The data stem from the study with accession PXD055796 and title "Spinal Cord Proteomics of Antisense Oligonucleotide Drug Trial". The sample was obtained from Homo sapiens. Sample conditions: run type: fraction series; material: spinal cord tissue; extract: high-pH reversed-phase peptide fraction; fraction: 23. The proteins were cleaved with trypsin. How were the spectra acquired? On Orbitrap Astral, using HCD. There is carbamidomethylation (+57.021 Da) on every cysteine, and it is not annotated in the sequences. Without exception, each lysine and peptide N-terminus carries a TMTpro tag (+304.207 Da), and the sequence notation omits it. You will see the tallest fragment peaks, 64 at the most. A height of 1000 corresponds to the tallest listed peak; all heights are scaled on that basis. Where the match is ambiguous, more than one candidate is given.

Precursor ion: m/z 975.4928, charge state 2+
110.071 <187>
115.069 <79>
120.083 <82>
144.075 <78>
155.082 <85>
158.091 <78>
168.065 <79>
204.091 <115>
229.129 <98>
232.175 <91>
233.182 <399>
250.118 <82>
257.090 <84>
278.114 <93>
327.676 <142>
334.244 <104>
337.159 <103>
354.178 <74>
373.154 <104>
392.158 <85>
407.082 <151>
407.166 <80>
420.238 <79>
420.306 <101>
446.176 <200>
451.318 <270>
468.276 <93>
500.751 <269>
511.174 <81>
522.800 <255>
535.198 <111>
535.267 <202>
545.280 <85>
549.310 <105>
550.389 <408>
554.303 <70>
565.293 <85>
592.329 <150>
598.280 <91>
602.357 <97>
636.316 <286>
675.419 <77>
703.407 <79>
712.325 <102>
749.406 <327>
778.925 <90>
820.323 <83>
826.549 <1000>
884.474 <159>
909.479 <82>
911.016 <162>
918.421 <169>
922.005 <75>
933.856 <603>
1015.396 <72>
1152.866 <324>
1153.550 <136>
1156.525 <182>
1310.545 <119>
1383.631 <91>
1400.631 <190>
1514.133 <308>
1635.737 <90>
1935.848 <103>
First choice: DDTIYEDEDVK [very high, 99%]
Monoisotopic mass: 1948.9763 Da
Bonds covered: 8 of 10
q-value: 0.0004
Organism: Homo sapiens
Precursor neutral mass: 1948.971 Da
What each peak is:
420.24  b(1)
451.32  y(1)
535.27  b(2)
550.39  y(2)
636.32  b(3)
749.41  b(4)
909.48  y(5)
1156.53  b(7)